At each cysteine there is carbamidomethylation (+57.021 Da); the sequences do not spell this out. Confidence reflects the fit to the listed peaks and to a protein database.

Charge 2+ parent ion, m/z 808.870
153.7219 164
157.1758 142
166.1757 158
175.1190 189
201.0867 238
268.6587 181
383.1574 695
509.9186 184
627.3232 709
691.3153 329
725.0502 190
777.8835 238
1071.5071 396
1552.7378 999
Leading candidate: [Gln->pyro-Glu]-QAAEVNSDKPM[Oxidation]GSQR
Conf.: 60%
Competing matches: none
Measured neutral mass: 1615.725 Da
Fragment matches:
627.3232  y(6)-CH4SO
383.1574  b(4)
691.3153  y(6)
175.1190  y(1)

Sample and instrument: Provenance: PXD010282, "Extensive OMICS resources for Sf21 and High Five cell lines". The study's record names Spodoptera frugiperda and Trichoplusia ni. Conditions of this sample: strain: High Five; material: cells; extract: tryptic peptides, high pH reversed-phase prefractionated; method: MaxQuant Andromeda peak list, HCD FTMS. Enzyme: trypsin. Fragment m/z values are singly charged equivalents where a charge could be assigned, and as recorded otherwise.